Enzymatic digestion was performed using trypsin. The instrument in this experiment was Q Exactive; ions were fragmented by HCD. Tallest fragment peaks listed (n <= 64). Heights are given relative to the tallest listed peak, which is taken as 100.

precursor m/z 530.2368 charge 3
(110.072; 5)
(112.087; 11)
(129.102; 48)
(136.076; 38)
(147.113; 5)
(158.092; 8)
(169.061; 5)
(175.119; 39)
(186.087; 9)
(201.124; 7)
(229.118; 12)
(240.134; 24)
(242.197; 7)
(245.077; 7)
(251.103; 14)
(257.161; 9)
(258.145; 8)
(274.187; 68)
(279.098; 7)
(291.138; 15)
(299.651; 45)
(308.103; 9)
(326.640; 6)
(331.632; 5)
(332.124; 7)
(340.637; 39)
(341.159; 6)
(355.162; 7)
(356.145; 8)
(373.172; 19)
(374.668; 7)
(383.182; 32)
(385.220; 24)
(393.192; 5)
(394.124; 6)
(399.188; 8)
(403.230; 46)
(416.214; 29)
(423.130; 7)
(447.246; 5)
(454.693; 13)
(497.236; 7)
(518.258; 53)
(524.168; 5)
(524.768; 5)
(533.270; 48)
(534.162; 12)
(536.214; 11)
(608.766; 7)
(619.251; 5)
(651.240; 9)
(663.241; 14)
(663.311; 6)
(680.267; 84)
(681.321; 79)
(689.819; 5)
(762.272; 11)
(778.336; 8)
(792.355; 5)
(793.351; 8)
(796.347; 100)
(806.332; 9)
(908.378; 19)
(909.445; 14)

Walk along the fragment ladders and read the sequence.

Neutral precursor mass: 1587.689 Da, from m/z 530.2368 at charge 3+.

Reading the y ions from the C-terminus, with water plus a proton (19.018) as the start:
y1 175.119: +156.101 = R
y2 274.187: +99.068 = V
y3 403.230: +129.043 = E
y4 518.258: +115.028 = D
y5 681.321: +163.063 = Y
y6 796.347: +115.026 = D
Intact peptide (MH+) less the final y ion: 792.35 = an unassigned stretch

b ions in order from the N-terminus, measured from a proton (1.007):
b2 258.145: +257.138 = a mass that would fit E + K, or R + T
b3 373.172: +115.027 = D
b4 524.168: +150.996 = C(+47.98)
b5 680.267: +156.099 = R
b6 793.351: +113.084 = L/I
b7 908.378: +115.027 = D

Result: <257.138>DC[+47.9847]RLDYDEVR, incomplete where a mass is shown. L is written for L/I.

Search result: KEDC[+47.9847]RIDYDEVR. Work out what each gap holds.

- KE: calculated 257.138, observed 257.138
Peptide mass: 1587.684 Da (calculated).

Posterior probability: 90%
Assignments:
175.119 y1
274.187 y2
403.230 y3
518.258 y4
681.321 y5
796.347 y6
533.270 y8++
608.766 y9++
258.145 b2
373.172 b3
524.168 b4
680.267 b5
340.637 b5++
793.351 b6
908.378 b7
454.693 b7++
158.092 y1-NH3
257.161 y2-NH3
385.220 y3-H2O
663.311 y5-H2O
778.336 y6-H2O
240.134 b2-H2O
355.162 b3-H2O
356.145 b3-NH3
663.241 b5-NH3
331.632 b5-H2O++
332.124 b5-NH3++
201.124 internal ID-CO
229.118 internal ID
245.077 internal ED
251.103 internal DY-CO
279.098 internal DY
308.103 internal C[+47.9847]R
394.124 internal DYD
423.130 internal DC[+47.9847]R
536.214 internal DC[+47.9847]RI
112.087 immonium R-NH3
136.076 immonium Y